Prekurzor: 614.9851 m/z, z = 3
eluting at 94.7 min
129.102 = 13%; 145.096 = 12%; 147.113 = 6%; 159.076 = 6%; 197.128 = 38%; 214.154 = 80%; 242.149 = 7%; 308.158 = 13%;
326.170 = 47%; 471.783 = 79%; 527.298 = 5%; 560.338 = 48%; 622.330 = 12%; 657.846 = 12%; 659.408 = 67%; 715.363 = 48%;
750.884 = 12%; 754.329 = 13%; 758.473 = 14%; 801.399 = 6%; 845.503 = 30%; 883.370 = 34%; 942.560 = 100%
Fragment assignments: 147.113: y1 +K; 560.338: y5; 659.408: y6 +V; 758.473: y7 +V; 845.503: y8 +S; 942.560: y9 +P; 471.783: y9^2+; 622.330: y12^2+ +GDE; 657.846: y13^2+ +A; 715.363: y14^2+ +N[Deamidated]; 750.884: y15^2+ +A; 801.399: y16^2+ +T; 242.149: b2 +QI; 129.102: y1-18; 527.298: y10-18^2+; 326.170: b3-17; 754.329: b8-18; 883.370: b9-18; 214.154: a2
Rank 1: QITAN[Deamidated]AGDEPSVVADKVK
Chance of being right: 0.98
Elemental formula: C78H131N21O30
Precursor error: -2.0 ppm
Explained intensity: 90%
Cleavages seen: 11 of 17
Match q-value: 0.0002
Organism: Pseudomonas putida
Order taken from the database: Q1-I2, G7-E9, A14-V17

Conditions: Taxonomy: Pseudomonas putida KT2440. Sample details: strain: PaW85 (KT2440 isogenic); material: whole cells; genotype: truA deletion; medium: M9 glucose + casamino acids; time: mid-log phase. Peptides were generated by digestion with trypsin. Instrument: LTQ Orbitrap XL.